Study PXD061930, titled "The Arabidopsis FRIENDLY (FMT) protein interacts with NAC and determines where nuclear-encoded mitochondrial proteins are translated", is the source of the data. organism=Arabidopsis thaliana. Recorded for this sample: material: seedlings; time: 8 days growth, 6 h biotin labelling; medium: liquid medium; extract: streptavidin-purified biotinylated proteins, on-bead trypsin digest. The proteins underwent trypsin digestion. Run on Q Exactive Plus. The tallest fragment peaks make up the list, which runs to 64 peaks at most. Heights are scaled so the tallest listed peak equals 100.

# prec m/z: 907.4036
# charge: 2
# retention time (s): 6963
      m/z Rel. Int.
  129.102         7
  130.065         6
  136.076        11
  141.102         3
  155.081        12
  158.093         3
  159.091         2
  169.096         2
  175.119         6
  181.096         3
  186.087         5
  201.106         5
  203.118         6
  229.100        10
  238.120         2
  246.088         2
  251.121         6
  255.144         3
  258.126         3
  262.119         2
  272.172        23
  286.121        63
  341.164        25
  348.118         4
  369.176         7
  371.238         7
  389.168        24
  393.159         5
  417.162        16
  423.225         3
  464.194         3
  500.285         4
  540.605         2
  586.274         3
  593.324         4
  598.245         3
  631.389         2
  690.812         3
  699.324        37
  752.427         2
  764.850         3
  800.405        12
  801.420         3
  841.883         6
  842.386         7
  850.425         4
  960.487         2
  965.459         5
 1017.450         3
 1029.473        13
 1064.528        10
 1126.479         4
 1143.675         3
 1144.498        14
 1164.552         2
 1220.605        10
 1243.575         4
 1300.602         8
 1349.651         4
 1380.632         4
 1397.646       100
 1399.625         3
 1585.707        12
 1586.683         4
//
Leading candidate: MPGMPGVDNDNWEVPR
Confidence in the match: confident
Formula: C77H116N22O25S2
Calculated monoisotopic mass: 1812.7923 Da
Cleavages seen: 13 of 15
Order not fixed by the main ion series: N9-D10, N11-W12
Fragment assignments:
y1 +R: 175.119
y2 +P: 272.172
y3 +V: 371.238
y4 +E: 500.285
y6 +NW: 800.405
y8 +ND: 1029.473
y9 +D: 1144.498
y10 +V: 1243.575
y11 +G: 1300.602
y12 +P: 1397.646
y12 2+: 699.324
y13 2+ +M: 764.850
y14 +G: 1585.707
y15 2+ +P: 841.883
b2 +MP: 229.100
b3 +G: 286.121
b4 +M: 417.162
y1-NH3: 158.093
y2-NH3: 255.144
y9-H2O: 1126.479
y12-NH3: 1380.632
y12-NH3 2+: 690.812
a2: 201.106
a3: 258.126
a4: 389.168
internal PG: 155.081
internal PGVD: 369.176
internal PGVDND: 598.245
W immonium: 159.091
y15 2+ 13C: 842.386